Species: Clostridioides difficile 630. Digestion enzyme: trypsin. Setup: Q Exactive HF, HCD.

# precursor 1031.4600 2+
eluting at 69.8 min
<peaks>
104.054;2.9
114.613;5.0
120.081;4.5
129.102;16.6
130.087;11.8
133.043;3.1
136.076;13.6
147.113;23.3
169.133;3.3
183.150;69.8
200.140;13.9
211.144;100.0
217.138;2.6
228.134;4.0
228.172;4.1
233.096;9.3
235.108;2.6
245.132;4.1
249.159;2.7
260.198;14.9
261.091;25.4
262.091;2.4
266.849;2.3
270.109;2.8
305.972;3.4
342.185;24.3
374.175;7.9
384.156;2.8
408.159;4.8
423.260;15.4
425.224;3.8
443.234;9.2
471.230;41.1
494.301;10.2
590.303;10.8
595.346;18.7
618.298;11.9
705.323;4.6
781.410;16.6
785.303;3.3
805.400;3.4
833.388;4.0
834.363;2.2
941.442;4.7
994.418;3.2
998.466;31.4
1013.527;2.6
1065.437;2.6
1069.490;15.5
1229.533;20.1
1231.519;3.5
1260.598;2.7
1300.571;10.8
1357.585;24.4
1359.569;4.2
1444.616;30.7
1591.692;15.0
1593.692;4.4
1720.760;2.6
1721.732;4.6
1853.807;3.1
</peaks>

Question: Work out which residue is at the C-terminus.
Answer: K = lysine.

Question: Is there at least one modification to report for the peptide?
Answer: Yes (carbamidomethylation on C9 and carbamidomethylation on C12).

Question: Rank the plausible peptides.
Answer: PLMEFSGAC[Carbamidomethyl]AGC[Carbamidomethyl]GETAYIK (prob. 0.99)

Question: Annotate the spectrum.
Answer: 104.054 [M immonium], 120.081 [F immonium], 129.102 [y1-18], 130.087 [y1-17], 133.043 [C(cam) immonium], 136.076 [Y immonium], 147.113 [y1], 183.150 [a2], 211.144 [b2], 217.138 [int LM-28], 233.096 [int ME-28], 235.108 [int FS], 245.132 [int LM], 260.198 [y2], 261.091 [int ME], 342.185 [b3], 374.175 [int LME], 408.159 [int MEF], 423.260 [y3], 443.234 [a4], 471.230 [b4], 494.301 [y4], 590.303 [a5], 595.346 [y5], 618.298 [b5], 705.323 [b6], 781.410 [y7], 833.388 [b8], 941.442 [y8], 998.466 [y9], 1069.490 [y10], 1229.533 [y11], 1300.571 [y12], 1357.585 [y13], 1444.616 [y14], 1591.692 [y15]

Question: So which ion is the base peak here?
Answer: m/z: 211.144 | Ion: b2 | Description: the first 2 residues (PL), charge 1+

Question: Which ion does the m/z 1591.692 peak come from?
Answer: What appears at m/z 1591.692 is y15, namely the last 15 residues (FSGACAGCGETAYIK), charge 1+.

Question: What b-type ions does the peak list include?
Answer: b2, b3, b4, b5, b6 and b8.